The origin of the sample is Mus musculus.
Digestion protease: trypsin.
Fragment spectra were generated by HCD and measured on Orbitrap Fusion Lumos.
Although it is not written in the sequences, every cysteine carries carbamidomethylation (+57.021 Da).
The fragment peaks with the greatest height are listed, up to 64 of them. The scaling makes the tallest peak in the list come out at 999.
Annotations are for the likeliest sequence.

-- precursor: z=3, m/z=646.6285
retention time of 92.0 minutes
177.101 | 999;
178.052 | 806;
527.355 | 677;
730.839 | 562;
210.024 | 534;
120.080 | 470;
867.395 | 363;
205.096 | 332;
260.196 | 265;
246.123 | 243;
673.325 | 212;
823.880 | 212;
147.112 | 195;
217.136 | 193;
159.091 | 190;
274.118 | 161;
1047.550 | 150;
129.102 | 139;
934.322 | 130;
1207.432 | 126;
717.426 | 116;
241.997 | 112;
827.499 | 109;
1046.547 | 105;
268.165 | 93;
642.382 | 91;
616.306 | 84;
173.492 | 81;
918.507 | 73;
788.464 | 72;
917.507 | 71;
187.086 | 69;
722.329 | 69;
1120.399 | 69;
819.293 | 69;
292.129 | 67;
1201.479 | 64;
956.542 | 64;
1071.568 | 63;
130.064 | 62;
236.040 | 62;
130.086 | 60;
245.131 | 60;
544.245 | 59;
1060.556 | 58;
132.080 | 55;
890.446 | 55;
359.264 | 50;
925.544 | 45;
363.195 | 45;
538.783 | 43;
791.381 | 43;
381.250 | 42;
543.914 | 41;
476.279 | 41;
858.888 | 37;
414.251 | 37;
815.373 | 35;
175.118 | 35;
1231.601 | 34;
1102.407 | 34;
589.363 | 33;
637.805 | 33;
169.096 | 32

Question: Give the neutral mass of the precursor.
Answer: 1936.864 Da, where the mass equals 3 times (m/z − 1.00728).

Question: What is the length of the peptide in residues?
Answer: A total of 17 residues.

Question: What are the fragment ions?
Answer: 120.08 (F immonium), 129.10 (y1-18), 130.09 (y1-17), 147.11 (y1), 159.09 (W immonium), 169.10 (internal-PA), 177.10 (a2), 187.09 (b2-18), 205.10 (b2), 260.20 (y2), 268.17 (internal-PAV), 274.12 (b3-18), 292.13 (b3), 359.26 (y3), 381.25 (internal-PAVI), 414.25 (y8^2), 527.36 (y5), 616.31 (y11^2), 642.38 (y6), 673.33 (y12^2), 722.33 (y13-17^2), 730.84 (y13^2), 815.37 (y14-17^2), 823.88 (y14^2), 827.50 (y8), 858.89 (y15-17^2), 867.40 (y15^2), 956.54 (y9), 1071.57 (y10), 1231.60 (y11)

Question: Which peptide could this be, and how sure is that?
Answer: GFSWDNCDEGKDPAVIK
Probability correct: 0.99
Alternatives: none